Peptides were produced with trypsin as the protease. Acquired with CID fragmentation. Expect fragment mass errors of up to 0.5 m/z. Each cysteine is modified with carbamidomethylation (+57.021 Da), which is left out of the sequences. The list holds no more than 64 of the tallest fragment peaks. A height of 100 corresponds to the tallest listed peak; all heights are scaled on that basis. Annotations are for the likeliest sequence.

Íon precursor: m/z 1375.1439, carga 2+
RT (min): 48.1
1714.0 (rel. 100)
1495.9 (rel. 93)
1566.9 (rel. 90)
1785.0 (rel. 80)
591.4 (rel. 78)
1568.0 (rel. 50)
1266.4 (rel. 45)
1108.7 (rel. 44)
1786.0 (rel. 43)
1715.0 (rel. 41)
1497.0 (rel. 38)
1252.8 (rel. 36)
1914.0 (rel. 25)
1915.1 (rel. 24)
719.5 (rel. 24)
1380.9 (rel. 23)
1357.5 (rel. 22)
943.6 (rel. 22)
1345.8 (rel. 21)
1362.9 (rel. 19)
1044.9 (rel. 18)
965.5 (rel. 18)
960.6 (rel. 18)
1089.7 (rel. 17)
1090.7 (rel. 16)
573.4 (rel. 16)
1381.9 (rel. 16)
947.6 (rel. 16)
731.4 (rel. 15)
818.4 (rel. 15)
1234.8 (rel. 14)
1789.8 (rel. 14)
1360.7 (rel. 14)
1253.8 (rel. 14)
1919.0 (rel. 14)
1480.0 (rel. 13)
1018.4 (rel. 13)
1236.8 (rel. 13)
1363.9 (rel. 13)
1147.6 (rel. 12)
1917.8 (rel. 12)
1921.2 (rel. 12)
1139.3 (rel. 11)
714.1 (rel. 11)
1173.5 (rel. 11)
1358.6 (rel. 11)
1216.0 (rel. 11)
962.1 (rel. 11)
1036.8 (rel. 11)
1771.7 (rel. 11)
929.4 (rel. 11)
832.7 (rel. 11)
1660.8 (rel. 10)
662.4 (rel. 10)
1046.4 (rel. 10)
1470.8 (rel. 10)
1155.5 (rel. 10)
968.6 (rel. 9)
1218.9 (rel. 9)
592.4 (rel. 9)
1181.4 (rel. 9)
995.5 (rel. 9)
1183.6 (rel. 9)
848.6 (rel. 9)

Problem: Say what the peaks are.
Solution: 719.5 [y6]; 832.7 [y7 +L]; 960.6 [y8 +Q]; 1089.7 [y9 +E]; 1252.8 [y10 +Y]; 1380.9 [y11 +Q]; 1495.9 [y12 +D]; 1566.9 [y13 +A]; 1714.0 [y14 +F]; 1785.0 [y15 +A]; 1914.0 [y16 +E]; 1044.9 [y18(2+) +SS]; 1108.7 [y20(2+) +GA]; 1266.4 [y22(2+) +WE]; 662.4 [b6]; 965.5 [b9 +SSE]; 1183.6 [b11 +AF]; 1660.8 [b15]; 1789.8 [b16 +E]; 1917.8 [b17 +Q]; 943.6 [y8-NH3]; 1234.8 [y10-H2O]; 1362.9 [y11-H2O]; 731.4 [b7-H2O]; 818.4 [b8-H2O]; 947.6 [b9-H2O]; 1018.4 [b10-H2O]; 1771.7 [b16-H2O]; 1155.5 [a11]; 573.4 [b5-H2O or y5-H2O]; 591.4 [y5 or b5]; 1253.8 [y10 13C]; 1363.9 [y11-H2O 13C]; 1381.9 [y11 13C]; 1497.0 [y12 13C]; 1568.0 [y13 13C]; 1715.0 [y14 13C]; 1786.0 [y15 13C]; 1915.1 [y16 13C]; 1919.0 [b17 13C]

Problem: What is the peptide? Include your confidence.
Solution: SMWEGASSEAFADQYEQLKPSFIK
Estimated confidence: high

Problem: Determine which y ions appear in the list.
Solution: y6, y7, y8, y9, y10, y11, y12, y13, y14, y15, y16, y18, y20 and y22.